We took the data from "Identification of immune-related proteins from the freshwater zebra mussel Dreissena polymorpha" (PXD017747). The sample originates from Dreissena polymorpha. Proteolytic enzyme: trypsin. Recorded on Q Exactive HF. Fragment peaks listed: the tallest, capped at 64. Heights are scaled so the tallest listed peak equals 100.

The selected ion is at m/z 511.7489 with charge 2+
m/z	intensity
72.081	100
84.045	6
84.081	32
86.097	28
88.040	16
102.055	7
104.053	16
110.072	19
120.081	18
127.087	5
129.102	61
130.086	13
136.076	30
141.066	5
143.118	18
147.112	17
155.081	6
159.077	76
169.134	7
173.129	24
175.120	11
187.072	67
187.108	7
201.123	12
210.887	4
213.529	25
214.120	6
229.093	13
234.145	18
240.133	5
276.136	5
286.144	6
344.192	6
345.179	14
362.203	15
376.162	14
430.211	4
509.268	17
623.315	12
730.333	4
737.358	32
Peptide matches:
* DAVNNFQSK	very high
Modifications: none
Molecular formula: C43H67N13O16
Calculated monoisotopic mass: 1021.4829 Da
Mass error: +0.4 ppm
Matched intensity: 70%
Bonds covered: 7 of 8
Observed mass: 1021.483 Da
Peak assignments:
y1: 147.112
y2: 234.145
y3: 362.203
y4: 509.268
y5: 623.315
y6: 737.358
b2: 187.072
b3: 286.144
y1-H2O: 129.102
y1-NH3: 130.086
y3-H2O: 344.192
y3-NH3: 345.179
a1: 88.040
a2: 159.077
int(VN): 214.120
int(NN): 229.093
int(FQ): 276.136
int(NNF): 376.162
immonium V: 72.081
immonium Q-NH3: 84.045
immonium K-NH3: 84.081
immonium F: 120.081